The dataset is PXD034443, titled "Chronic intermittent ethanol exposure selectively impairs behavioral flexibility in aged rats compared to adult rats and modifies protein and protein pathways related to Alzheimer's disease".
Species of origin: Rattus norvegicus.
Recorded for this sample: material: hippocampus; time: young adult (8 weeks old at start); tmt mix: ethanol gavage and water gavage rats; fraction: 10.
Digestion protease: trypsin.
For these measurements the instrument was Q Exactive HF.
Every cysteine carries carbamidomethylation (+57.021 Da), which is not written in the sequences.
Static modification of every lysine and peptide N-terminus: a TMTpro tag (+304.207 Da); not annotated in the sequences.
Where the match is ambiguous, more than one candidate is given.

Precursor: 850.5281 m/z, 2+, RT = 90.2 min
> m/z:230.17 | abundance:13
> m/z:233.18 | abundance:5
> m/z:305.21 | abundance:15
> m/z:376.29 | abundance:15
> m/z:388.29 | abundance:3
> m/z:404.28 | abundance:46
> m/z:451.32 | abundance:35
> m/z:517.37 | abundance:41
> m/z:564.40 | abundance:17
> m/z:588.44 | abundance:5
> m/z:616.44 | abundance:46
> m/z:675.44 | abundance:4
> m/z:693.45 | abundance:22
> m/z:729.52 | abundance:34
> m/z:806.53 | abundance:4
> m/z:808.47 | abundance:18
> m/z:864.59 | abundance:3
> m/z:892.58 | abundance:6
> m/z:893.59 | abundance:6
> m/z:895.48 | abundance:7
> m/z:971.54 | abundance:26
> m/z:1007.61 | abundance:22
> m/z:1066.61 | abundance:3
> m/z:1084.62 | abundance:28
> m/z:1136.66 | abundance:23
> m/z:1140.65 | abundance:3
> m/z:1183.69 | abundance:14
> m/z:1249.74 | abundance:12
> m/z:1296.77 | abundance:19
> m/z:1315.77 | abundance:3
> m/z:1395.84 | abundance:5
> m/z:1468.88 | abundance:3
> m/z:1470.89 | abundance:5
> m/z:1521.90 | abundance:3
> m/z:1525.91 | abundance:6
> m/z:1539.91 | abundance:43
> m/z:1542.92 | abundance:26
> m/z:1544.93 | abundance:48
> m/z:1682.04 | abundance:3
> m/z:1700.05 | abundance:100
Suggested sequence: VLVLYDEIK (0.99)
PTMs: only the fixed ones
Theoretical neutral mass: 1699.0417 Da
Intensity explained: 76%
Cleavages seen: 8 of 8
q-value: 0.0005
Peptide ends: one end was not made by the enzyme
Residues whose order the peaks leave open: none
Marked peaks:
intact tag: 305.21
a1: 376.29
b1: 404.28
y1: 451.32
b2: 517.37
y2: 564.40
a3: 588.44
b3: 616.44
y3-H2O: 675.44
y3: 693.45
b4: 729.52
y4: 808.47
a5: 864.59
b5: 892.58
b5 M+1: 893.59
y5: 971.54
b6: 1007.61
y6-H2O: 1066.61
y6: 1084.62
b7: 1136.66
y7: 1183.69
b8: 1249.74
y8: 1296.77
precursor: 1700.05